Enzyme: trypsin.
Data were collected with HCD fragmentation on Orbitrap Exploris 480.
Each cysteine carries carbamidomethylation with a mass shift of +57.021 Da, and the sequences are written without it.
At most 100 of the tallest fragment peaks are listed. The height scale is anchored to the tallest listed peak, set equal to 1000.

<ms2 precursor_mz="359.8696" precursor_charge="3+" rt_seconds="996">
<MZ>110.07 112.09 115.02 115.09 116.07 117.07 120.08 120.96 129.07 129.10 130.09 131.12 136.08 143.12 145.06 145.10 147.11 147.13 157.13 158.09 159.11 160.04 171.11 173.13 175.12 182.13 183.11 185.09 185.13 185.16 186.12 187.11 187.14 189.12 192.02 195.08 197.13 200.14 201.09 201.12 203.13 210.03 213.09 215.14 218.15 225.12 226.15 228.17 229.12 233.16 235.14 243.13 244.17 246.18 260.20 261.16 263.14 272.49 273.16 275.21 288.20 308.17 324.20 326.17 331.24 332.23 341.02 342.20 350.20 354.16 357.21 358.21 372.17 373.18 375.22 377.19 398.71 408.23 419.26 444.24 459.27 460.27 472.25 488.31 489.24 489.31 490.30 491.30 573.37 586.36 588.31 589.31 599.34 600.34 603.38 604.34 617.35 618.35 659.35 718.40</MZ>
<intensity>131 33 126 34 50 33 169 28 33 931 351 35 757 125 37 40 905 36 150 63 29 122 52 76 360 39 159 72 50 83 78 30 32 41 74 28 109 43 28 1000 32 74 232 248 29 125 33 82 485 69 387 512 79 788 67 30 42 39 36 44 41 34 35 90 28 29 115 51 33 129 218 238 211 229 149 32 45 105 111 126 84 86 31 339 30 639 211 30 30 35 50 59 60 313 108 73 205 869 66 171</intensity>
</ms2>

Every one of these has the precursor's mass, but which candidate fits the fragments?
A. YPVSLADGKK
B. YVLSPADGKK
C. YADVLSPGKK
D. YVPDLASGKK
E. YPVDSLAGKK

(D)

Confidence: 0.99
Peak identities:
129.10 → y1-H2O
130.09 → y1-NH3
136.08 → imm Y
147.11 → y1
235.14 → a2
263.14 → b2
272.49 → y8^3
273.16 → SGK internal
275.21 → y2
326.17 → PDL internal
332.23 → y3
408.23 → y8^2
419.26 → y4
490.30 → y5
586.36 → y6-NH3
588.31 → b5
603.38 → y6
659.35 → b6
718.40 → y7